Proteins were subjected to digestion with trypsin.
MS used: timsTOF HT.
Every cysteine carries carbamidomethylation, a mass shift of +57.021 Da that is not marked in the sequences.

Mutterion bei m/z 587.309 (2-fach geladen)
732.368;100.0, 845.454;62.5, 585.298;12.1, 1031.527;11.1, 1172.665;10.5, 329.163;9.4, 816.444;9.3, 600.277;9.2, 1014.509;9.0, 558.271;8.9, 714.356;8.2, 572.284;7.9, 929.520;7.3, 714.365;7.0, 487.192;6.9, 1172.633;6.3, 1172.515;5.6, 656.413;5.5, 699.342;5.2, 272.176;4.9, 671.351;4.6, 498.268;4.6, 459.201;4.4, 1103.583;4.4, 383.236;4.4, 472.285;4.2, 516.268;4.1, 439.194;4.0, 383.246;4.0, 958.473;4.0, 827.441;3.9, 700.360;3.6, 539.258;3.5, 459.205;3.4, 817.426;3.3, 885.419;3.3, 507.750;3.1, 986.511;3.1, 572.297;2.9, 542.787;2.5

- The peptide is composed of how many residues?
  The peptide is 10 residues long.

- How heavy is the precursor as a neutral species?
  1172.603 Da, i.e. (m/z − 1.00728) × 2.

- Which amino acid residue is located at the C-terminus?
  K = lysine.

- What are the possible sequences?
  AAWIFSDHVK
ID confidence: 0.99

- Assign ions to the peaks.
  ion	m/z
b3	329.16
y3	383.24
int SDHV	439.19
int FSDH	487.19
y4	498.27
y8-NH3++	507.75
y8++	516.27
y9-H2O++	542.79
y5	585.30
y6-H2O	714.36
y6	732.37
y7-H2O	827.44
y7	845.45
y8-NH3	1014.51
y8	1031.53